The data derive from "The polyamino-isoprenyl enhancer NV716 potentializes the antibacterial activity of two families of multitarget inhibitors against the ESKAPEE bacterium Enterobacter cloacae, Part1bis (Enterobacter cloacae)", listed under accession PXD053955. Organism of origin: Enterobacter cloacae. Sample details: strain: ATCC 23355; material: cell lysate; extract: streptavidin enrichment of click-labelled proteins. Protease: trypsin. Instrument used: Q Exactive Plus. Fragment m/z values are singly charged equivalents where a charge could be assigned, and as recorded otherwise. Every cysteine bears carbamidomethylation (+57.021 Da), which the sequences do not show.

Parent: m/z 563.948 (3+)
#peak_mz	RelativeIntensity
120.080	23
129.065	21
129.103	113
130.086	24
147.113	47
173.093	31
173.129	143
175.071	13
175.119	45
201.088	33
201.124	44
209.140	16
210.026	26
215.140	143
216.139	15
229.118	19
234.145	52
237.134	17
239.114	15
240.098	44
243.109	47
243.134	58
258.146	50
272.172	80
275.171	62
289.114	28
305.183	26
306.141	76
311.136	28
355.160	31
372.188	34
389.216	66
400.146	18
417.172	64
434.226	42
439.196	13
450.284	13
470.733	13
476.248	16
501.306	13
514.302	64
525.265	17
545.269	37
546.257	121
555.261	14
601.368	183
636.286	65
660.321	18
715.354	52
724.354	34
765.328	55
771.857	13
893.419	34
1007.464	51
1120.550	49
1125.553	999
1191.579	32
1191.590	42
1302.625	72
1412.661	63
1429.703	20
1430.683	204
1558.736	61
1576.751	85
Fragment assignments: y1+ 147.113 | y2+ 234.145 | y3+ 305.183 | y4+ 434.226 | y6+ 636.286 | y7+ 765.328 | y8+ 893.419 | y9+ 1007.464 | y10+ 1120.550 | y11+ 1191.590 | y12++ 660.321 | y13++ 724.354 | y14+ 1576.751 | b2+ 243.134 | y1-H2O+ 129.103 | y1-NH3+ 130.086 | y12-NH3+ 1302.625 | y13-H2O+ 1429.703 | y13-NH3+ 1430.683 | y13-H2O++ 715.354 | y14-H2O+ 1558.736 | a2+ 215.140 | int(NKE) 372.188
Candidates, best first: {"LEQQALNKESDEASK": "99%"}
Chemical formula: C69H116N20O29
Calculated mass: 1688.8217 Da
Share of listed intensity explained: 34%
Protein match: Chaperone protein ClpB (clpB, A0A7H8UE04)
Position in protein: 424-438
Protein's organism: Enterobacter cloacae